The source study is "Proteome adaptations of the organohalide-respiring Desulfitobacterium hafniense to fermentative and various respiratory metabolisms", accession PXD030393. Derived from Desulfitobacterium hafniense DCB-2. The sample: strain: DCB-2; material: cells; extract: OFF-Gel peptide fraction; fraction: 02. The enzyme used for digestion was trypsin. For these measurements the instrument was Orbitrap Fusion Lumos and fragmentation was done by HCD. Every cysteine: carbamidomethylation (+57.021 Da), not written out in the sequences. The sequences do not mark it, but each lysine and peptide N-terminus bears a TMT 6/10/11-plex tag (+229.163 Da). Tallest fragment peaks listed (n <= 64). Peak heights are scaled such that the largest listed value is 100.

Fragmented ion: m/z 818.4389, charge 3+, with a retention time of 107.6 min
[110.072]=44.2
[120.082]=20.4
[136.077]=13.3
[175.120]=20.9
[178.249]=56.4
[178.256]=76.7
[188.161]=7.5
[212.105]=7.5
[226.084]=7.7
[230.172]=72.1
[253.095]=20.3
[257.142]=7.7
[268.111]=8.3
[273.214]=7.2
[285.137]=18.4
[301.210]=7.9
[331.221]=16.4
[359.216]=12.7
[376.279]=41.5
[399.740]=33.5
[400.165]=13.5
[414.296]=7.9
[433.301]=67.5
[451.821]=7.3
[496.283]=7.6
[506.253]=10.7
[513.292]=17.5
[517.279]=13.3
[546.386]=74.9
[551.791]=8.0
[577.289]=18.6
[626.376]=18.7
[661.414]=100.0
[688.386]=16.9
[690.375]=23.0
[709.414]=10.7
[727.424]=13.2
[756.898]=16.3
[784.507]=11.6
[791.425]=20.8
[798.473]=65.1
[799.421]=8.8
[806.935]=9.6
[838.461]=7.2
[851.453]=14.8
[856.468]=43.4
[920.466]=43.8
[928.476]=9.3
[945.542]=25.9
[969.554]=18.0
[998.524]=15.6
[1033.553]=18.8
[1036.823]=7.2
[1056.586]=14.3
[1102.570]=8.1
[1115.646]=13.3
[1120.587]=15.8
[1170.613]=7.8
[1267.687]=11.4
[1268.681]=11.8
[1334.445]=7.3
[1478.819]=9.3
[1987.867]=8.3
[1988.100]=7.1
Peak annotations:
- 376.279: y1+ +K
- 433.301: y2+ +G
- 546.386: y3+ +L
- 661.414: y4+ +D
- 798.473: y5+ +H
- 399.740: y5++
- 945.542: y6+ +F
- 1115.646: y8+ +GL
- 359.216: b1+ +E
- 506.253: b2+ +M[+15.9949]
- 577.289: b3+ +A
- 690.375: b4+ +L
- 791.425: b5+ +T
- 920.466: b6+ +E
- 1033.553: b7+ +L
- 1120.587: b8+ +S
- 513.292: b3-CH4SO+
- 626.376: b4-CH4SO+
- 727.424: b5-CH4SO+
- 856.468: b6-CH4SO+
- 969.554: b7-CH4SO+
- 1056.586: b8-CH4SO+
- 1102.570: b8-H2O+
- 331.221: a1+
- 253.095: int. HD
- 257.142: int. FH-CO
- 285.137: int. FH
- 400.165: int. FHD
- 110.072: immonium H
- 120.082: immonium F
- 230.172: intact tag
Match: EM[+15.9949]ALTELSM[+15.9949]AGLFHDLGK
Reliability: 0.99
Formula: C102[13C]8H179N23[15N]2O33S2 | Calculated mass: 2452.2748 Da | Precursor error: +8.2 ppm | Matched intensity: 68% | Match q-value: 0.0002 | Residues whose order the peaks leave open: M9-A10, G11-L12